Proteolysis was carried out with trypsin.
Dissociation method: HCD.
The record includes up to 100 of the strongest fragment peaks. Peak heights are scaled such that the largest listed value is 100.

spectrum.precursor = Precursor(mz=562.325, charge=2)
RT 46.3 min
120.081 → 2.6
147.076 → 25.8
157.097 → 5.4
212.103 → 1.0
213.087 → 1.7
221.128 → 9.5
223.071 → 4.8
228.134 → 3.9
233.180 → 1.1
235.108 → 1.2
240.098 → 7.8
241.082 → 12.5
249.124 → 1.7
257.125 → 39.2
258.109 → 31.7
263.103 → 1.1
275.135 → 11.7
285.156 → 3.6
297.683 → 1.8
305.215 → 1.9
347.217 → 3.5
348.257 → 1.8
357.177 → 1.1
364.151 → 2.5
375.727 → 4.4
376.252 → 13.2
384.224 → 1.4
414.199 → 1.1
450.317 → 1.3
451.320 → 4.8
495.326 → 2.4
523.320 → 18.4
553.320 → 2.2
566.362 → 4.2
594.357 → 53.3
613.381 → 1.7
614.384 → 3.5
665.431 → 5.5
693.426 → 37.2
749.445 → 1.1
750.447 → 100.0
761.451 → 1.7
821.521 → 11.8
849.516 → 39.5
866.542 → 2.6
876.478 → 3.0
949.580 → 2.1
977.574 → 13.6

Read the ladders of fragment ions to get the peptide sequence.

Precursor m/z 562.325 at 2+ works out to 1122.635 Da neutral mass.

b ladder, starting at 1.007 for a proton, read from the N-terminus:
b1 376.252: +375.245 = A with the terminal +304.21
b2 523.320: +147.068 = F
b3 594.357: +71.037 = A
b4 693.426: +99.069 = V
b5 750.447: +57.021 = G
b6 849.516: +99.069 = V
b7 977.574: +128.058 = Q
What remains between the final b ion and the whole peptide (MH+, less water)? 128.06 = Q

Match: [TMTpro]-AFAVGVQQ, calculated mass 1122.636 Da.

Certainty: 0.99
Peak labels:
120.081: Imm-F
147.076: y1
157.097: internal VG
228.134: internal VQ
257.125: y2-H2O
258.109: y2-NH3
275.135: y2
285.156: internal GVQ
305.215: whole tag
348.257: a1
357.177: y3-NH3
376.252: b1
384.224: internal VGVQ
414.199: y4-NH3
495.326: a2
523.320: b2
553.320: parent-H2O(2+)
566.362: a3
594.357: b3
665.431: a4
693.426: b4
750.447: b5
821.521: a6
849.516: b6
949.580: a7
977.574: b7